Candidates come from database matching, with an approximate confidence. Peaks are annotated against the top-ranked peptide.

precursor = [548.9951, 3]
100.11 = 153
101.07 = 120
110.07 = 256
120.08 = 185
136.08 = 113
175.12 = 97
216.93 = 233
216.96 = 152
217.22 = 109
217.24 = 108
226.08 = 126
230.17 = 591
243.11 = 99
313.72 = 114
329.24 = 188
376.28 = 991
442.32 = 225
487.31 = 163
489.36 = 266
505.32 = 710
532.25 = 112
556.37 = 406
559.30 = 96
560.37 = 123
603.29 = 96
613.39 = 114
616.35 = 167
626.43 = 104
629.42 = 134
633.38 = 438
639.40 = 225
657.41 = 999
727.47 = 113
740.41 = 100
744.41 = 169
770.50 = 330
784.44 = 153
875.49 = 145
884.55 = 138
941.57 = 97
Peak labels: [(376.28, "y1 +K(+229.16)"), (505.32, "y2 +E"), (633.38, "y3 +Q"), (875.49, "y5 +NQ"), (329.24, "b1 +(+229.16)-V"), (442.32, "b2 +L"), (556.37, "b3 +N"), (657.41, "b4 +T"), (770.50, "b5 +L"), (884.55, "b6 +N"), (487.31, "y2-H2O"), (616.35, "y3-NH3"), (744.41, "y4-NH3"), (639.40, "b4-H2O"), (629.42, "a4"), (243.11, "internal NQ"), (101.07, "immonium Q"), (230.17, "whole tag")]
Proposed sequence: (+229.16)-VLNTLNQQEK(+229.16) (near certain, 99%)
Molecular formula: C66[13C]8H127N17[15N]2O22
Error: +1.4 ppm
Cleavages seen: 9 of 9
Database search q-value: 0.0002
From protein: Golgi brefeldin A resistant guanine nucleotide exchange factor 1 (Gbf1, F1M8X9)
Position in protein: 597-606
Measured neutral mass: 1643.963 Da
Residues the ladder does not order: none

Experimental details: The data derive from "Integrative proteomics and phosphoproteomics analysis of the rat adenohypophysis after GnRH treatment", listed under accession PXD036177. Sample organism: Rattus norvegicus. Sample conditions: material: adenohypophysis; multiplexed conditions: negative control and GnRH (gonadorelin) treated. Digestion of the proteins employed trypsin. These are HCD spectra acquired on Q Exactive HF.